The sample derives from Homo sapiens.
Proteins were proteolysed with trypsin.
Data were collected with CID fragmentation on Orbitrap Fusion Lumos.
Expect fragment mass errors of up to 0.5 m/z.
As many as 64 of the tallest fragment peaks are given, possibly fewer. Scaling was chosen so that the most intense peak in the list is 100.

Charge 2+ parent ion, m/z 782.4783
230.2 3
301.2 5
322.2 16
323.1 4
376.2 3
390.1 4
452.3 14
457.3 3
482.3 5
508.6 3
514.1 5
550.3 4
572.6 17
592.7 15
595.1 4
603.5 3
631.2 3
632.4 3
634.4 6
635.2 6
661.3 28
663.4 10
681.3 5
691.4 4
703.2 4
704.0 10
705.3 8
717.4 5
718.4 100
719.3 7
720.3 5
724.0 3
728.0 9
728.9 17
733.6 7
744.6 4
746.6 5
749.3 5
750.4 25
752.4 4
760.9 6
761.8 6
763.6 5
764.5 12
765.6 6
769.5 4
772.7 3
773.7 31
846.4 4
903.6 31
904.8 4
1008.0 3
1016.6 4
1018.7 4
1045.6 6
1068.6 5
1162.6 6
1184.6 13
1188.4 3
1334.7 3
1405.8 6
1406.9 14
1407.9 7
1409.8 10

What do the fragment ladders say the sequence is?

Neutral precursor mass: 1562.942 Da, from m/z 782.4783 at charge 2+.

From the C-terminus, the y series, with water plus one proton (19.018) as its origin:
y1 376.2: +357.2 = K(+229.16)
y2 733.6: +357.4 = K(+229.16)
y4 903.6: +170.0 = tentatively A + V, or G + L/I, order unknown
y5 1018.7: +115.1 = D
From the last y ion to the whole peptide (MH+): 545.2 = tentatively C(+57.02) + R, after taking off the terminal +229.16, order unknown

b ladder, starting at 1.007 for a proton, read from the N-terminus:
b1 301.2: +300.2 = A with the terminal +229.16
b ion 661.3: +360.1 = an unresolved gap
b ion 718.4: +57.1 = G
From the last b ion to the whole peptide (MH+, less water): 827.5 = an unresolved gap

Given the precursor mass, the b ion at 301.2 and the y ion at 1018.7 break bonds that are 245.1 apart: tentatively M + N, order unknown
Given the precursor mass, the b ion at 718.4 and the y ion at 733.6 break bonds that are 113.0 apart: L/I

Sequence with mass gaps: (+229.16)-A[gap 245.1]DGLK(+229.16)K(+229.16). Any L could be I.

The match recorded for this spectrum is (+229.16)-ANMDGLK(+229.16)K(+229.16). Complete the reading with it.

245.1 = NM (calculated 245.083)
The whole peptide comes to 1562.942 Da, against 1562.942 measured.

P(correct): 0.99
Annotated peaks: 301.2: b1+, 376.2: y1+, 452.3: y4++, 661.3: b4+, 718.4: b5+, 719.3: b5+ iso1, 733.6: y2+, 773.7: p-H2O++, 903.6: y4+, 904.8: y4+ iso1, 1018.7: y5+